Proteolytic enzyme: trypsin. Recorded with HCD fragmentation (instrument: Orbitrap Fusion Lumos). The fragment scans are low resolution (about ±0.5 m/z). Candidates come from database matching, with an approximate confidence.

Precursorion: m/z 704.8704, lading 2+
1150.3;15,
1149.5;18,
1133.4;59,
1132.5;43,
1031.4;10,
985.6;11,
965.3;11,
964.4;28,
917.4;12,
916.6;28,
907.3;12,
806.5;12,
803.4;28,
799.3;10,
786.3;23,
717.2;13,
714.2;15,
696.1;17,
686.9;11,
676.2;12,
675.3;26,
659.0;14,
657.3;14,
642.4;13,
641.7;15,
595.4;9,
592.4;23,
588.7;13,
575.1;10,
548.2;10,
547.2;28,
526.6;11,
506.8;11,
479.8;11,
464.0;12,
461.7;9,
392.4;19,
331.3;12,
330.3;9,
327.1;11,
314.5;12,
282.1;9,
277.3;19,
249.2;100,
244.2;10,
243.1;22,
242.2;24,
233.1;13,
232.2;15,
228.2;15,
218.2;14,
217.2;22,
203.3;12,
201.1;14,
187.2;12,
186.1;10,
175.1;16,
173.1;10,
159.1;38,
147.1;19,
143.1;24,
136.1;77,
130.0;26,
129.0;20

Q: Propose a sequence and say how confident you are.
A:
- YLSELQQSEALK: near certain, 99%

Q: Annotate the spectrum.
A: 249.2: a2; 1132.5: y10; 803.4: y7; 547.2: y5; 916.6: y8; 130.0: y1-NH3; 675.3: y6; 242.2: y2-H2O; 129.0: y1-H2O; 147.1: y1; 277.3: b2; 1149.5: b10; 696.1: precursor-H2O²⁺; 1150.3: b10+i; 657.3: y6-H2O; 676.2: y6+i; 917.4: y8+i; 331.3: y3; 548.2: y5+i